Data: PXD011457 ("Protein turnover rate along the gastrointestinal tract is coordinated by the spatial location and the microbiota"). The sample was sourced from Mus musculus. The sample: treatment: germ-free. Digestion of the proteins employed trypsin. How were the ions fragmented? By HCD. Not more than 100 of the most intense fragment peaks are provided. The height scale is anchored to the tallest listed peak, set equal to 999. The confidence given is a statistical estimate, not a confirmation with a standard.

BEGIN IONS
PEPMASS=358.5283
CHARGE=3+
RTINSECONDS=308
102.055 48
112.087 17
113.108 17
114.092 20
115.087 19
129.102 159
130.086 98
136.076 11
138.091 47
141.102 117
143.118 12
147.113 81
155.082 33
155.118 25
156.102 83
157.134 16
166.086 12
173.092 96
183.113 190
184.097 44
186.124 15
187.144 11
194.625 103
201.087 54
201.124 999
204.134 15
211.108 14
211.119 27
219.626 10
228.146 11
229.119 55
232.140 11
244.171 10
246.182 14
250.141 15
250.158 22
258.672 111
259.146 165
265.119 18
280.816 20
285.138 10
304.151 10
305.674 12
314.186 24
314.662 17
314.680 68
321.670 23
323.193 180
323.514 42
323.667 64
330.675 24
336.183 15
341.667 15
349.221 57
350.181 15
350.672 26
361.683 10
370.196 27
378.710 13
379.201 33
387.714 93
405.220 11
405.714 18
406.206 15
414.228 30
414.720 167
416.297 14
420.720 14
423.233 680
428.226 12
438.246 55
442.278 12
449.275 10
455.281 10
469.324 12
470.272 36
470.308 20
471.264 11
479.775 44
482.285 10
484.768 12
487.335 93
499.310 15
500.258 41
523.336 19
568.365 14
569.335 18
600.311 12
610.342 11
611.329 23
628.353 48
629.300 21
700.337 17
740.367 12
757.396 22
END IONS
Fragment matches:
147.113,y1 +K
204.134,y2 +G
258.672,y4++ +RR
323.193,y5++ +E
387.714,y6++ +E
423.233,y7++ +A
479.775,y8++ +L
229.119,b2 +DL
129.102,y1-H2O
130.086,y1-NH3
186.124,y2-H2O
499.310,y4-NH3
250.158,y4-NH3++
628.353,y5-NH3
314.186,y5-H2O++
314.680,y5-NH3++
757.396,y6-NH3
378.710,y6-H2O++
379.201,y6-NH3++
414.228,y7-H2O++
414.720,y7-NH3++
471.264,y8-NH3++
211.108,b2-H2O
201.124,a2
173.092,int(AE-CO)
201.087,int(AE)
102.055,imm(E)
112.087,imm(R-NH3)
Top candidate: DLAEERRGK (confident)
Modified residues: none
Matched intensity: 62%
Measured neutral mass: 1072.563 Da
Order taken from the database: none